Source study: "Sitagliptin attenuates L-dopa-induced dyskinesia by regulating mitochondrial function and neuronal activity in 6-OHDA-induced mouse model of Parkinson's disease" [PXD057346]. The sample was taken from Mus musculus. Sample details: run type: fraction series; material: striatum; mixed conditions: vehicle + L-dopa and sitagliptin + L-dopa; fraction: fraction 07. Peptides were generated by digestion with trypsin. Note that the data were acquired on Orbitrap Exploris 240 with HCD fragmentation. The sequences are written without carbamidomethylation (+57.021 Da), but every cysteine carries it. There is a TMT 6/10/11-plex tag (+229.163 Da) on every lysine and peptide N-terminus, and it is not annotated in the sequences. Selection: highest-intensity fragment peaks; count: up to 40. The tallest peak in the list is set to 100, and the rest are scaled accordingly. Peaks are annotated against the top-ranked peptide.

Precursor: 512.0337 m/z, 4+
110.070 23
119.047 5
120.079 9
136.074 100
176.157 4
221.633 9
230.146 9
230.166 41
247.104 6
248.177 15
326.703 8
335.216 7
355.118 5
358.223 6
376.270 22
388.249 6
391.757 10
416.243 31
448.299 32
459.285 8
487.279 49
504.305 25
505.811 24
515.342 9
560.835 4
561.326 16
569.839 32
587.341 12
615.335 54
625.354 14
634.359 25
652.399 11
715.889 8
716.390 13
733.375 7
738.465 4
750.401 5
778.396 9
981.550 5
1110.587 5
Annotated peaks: H immonium (110.07), Y immonium (136.07), intact tag (230.17), y3-NH3++ (326.70), y3++ (335.22), y1+ (376.27), a1+ (388.25), y4++ (391.76), b1+ (416.24), y5++ (448.30), a2+ (459.29), b2+ (487.28), y6++ (505.81), y2-NH3+ (515.34), y7-H2O++ (560.84), y7-NH3++ (561.33), y7++ (569.84), a3+ (587.34), b3+ (615.34), y8-H2O++ (625.35), y8++ (634.36), y3-NH3+ (652.40), y9++ (715.89), y9++ M+1 (716.39), a4+ (750.40), b4+ (778.40)
Peptide matches:
1. WAQYEQDLLHRK [99%]
Molecular formula: C88[13C]8H147N23[15N]2O24; Explained intensity: 83%; Cleavages seen: 10 of 11; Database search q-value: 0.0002; Source protein: Protein phosphatase 1 regulatory inhibitor subunit 16B (Ppp1r16b, Q8VHQ3); Neutral mass: 2044.106 Da